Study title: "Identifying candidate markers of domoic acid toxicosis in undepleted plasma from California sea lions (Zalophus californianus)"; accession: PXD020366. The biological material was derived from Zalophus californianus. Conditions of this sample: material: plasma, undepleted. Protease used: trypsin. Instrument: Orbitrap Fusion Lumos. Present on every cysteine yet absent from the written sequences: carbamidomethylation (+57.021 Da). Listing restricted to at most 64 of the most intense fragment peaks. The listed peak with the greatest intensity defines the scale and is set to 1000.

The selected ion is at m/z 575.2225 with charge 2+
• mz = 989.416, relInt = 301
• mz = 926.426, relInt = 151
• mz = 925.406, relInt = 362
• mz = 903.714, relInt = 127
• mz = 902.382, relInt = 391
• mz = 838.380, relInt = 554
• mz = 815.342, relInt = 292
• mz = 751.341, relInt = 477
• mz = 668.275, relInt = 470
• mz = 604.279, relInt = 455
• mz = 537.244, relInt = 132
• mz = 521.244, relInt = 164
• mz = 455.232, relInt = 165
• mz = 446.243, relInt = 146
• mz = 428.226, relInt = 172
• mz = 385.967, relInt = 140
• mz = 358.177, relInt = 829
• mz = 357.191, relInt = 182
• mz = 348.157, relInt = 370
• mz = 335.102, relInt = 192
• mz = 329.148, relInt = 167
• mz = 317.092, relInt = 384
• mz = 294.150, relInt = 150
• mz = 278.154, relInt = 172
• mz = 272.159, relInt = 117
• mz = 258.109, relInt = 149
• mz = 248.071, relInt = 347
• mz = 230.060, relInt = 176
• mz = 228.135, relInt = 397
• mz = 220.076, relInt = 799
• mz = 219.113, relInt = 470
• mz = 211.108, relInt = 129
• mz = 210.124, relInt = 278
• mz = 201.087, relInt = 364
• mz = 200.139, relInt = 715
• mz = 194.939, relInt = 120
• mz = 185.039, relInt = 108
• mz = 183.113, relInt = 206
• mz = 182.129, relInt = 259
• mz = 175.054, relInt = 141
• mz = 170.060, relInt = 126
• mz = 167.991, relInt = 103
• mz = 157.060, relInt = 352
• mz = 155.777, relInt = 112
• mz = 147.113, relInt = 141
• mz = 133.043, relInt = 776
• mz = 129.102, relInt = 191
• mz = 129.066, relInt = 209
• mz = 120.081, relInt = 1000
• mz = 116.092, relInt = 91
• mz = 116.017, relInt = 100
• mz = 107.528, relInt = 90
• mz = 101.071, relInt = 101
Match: CSSFM[Oxidation]ENMK
Chance of being right: 70%
Not ruled out: CSSFMENM[Oxidation]K [30%]
Same sequence; the site is what is uncertain.
Protein: Serotransferrin (LOC113916747, A0A6J2CBT6) | Protein positions: 39-47 | Precursor neutral mass: 1148.430 Da
Fragment matches (best match): 120.081 imm. F, 129.102 y1-H2O+, 133.043 a1+, 147.113 y1+, 220.076 a2+, 230.060 b2-H2O+, 248.071 b2+, 278.154 y2+, 317.092 b3-H2O+, 335.102 b3+, 521.244 y4+, 604.279 y5-CH4SO+, 668.275 y5+, 751.341 y6-CH4SO+, 815.342 y6+, 838.380 y7-CH4SO+, 902.382 y7+, 925.406 y8-CH4SO+, 989.416 y8+